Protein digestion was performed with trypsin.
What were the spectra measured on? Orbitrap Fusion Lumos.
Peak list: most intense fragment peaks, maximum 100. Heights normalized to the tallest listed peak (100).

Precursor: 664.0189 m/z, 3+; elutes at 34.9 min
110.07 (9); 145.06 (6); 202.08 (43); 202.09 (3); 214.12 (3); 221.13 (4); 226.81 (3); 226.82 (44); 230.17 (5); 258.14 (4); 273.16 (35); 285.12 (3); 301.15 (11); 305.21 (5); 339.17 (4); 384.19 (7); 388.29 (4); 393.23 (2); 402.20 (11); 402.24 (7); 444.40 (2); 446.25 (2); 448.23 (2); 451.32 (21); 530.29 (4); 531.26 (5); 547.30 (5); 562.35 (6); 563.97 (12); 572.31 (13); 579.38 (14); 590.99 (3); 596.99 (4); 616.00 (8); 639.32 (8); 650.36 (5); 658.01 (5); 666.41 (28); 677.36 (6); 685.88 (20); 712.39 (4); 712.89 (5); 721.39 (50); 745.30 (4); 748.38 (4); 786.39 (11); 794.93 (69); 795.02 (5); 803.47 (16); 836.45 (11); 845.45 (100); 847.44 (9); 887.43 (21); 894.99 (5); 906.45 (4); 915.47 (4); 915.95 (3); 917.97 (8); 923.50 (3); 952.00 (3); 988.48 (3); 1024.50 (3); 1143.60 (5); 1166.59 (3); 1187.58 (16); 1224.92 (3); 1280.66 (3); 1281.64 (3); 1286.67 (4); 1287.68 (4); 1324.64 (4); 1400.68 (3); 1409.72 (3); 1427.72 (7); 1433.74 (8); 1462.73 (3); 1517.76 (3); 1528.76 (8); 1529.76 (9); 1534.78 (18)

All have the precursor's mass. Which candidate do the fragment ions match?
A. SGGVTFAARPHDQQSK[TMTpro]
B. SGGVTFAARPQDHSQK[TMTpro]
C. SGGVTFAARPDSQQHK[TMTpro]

B, SGGVTFAARPQDHSQK[TMTpro]. Matches (b and y ions) = 18 for A, 22 for B and 16 for C.

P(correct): 0.99
Interpreted peaks:
H immonium: 110.07
b2: 145.06
b3: 202.08
GGV internal: 214.12
GVT internal: 258.14
a4: 273.16
b4: 301.15
tag ion: 305.21
b5-H2O: 384.19
y4-H2O(2+): 393.23
b5: 402.20
y4(2+): 402.24
FAAR internal: 446.25
y1: 451.32
b6-H2O: 531.26
y2-NH3: 562.35
y7(2+): 572.31
y2: 579.38
y13(3+): 596.99
y14(3+): 616.00
y8(2+): 650.36
precursor-H2O(3+): 658.01
y3: 666.41
y9-NH3(2+): 677.36
y9(2+): 685.88
y10-H2O(2+): 712.39
y10-NH3(2+): 712.89
y10(2+): 721.39
y11(2+): 794.93
y4: 803.47
y12-H2O(2+): 836.45
y12(2+): 845.45
b9: 847.44
y13(2+): 894.99
y14(2+): 923.50
y15(2+): 952.00
y7: 1143.60
b12: 1187.58
b13: 1324.64